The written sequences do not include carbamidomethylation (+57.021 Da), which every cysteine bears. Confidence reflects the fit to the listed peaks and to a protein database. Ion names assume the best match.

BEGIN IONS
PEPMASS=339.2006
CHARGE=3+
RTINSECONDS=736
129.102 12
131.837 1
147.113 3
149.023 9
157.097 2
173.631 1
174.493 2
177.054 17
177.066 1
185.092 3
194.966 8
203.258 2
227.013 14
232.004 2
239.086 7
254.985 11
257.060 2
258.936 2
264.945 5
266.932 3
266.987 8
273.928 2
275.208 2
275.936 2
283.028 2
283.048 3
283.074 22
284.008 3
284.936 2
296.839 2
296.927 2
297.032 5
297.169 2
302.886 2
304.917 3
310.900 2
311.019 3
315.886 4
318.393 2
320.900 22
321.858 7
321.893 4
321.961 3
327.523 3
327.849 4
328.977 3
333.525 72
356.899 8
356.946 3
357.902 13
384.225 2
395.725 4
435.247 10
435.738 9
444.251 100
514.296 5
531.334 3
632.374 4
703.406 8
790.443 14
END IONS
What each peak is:
129.102  y1-H2O
147.113  y1
157.097  b3²⁺
185.092  int. PS
275.208  y2
333.525  p-NH3³⁺
384.225  b4
395.725  y7²⁺
435.247  b8²⁺
435.738  y8-NH3²⁺
444.251  y8²⁺
514.296  y4-NH3
632.374  y5
703.406  y6
790.443  y7
First choice: KPSATQQKK (confidence 0.99)
Modifications: none
Formula: C43H78N14O14
Monoisotopic mass: 1014.5822 Da
Matched intensity: 52%
Backbone bonds with an ion: 6 of 8
Species: Homo sapiens
Stretches of unproven order: T5-Q7

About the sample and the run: The material is from Homo sapiens. Digestion was done with trypsin. Fragmentation: HCD.